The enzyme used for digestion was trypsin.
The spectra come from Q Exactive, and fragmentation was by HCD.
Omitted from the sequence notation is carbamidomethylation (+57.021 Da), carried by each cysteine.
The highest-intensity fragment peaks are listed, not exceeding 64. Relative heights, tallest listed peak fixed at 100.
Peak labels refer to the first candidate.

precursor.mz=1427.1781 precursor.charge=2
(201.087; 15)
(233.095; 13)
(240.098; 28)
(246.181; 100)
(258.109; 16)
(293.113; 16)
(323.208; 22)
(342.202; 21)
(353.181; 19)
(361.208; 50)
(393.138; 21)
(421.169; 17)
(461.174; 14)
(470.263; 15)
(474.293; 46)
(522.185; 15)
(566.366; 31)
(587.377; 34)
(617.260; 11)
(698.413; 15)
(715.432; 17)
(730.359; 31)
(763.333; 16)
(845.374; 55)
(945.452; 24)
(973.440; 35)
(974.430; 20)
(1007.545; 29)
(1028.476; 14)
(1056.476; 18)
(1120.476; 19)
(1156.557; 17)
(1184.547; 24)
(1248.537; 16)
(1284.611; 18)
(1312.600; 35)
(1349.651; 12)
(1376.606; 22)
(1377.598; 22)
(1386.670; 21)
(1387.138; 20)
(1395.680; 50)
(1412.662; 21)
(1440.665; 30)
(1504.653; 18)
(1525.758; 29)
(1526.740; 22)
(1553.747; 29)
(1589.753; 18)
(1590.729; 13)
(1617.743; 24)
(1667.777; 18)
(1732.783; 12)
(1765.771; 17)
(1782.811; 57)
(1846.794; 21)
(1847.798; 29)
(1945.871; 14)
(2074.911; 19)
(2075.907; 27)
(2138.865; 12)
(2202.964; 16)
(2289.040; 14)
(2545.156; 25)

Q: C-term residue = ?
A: It is lysine (K).

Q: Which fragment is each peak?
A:
* 246.181 = y2
* 361.208 = y3
* 474.293 = y4
* 587.377 = y5
* 715.432 = y6
* 1007.545 = y8
* 461.174 = b4
* 730.359 = b6
* 845.374 = b7
* 973.440 = b8
* 1120.476 = b9
* 1248.537 = b10
* 1376.606 = b11
* 1504.653 = b12
* 1617.743 = b13
* 1846.794 = b15
* 698.413 = y6-NH3
* 1056.476 = b9-CH4SO
* 1312.600 = b11-CH4SO
* 1440.665 = b12-CH4SO
* 1553.747 = b13-CH4SO
* 1667.777 = b14-CH4SO
* 1782.811 = b15-CH4SO
* 1945.871 = b16-CH4SO
* 2074.911 = b17-CH4SO
* 2202.964 = b18-CH4SO
* 233.095 = a2
* 945.452 = a8
* 1589.753 = a13
* 342.202 = int(LLD)
* 393.138 = int(NDY)
* 470.263 = int(QLLD)
* 522.185 = int(NDYE)
* 1377.598 = b11 13C
* 1847.798 = b15 13C
* 2075.907 = b17-CH4SO 13C

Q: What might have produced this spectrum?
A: EMAEIRDQM[Oxidation]QQQLNDYEQLLDVK, 99%

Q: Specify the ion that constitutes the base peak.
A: The ion y2 gives the peak at m/z 246.181; it corresponds to the last 2 residues (VK), charge 1+.

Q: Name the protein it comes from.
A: Lamin-B1 (LMNB1, P20700), residues 345 to 367.

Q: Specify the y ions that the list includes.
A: y2, y3, y4, y5, y6 and y8.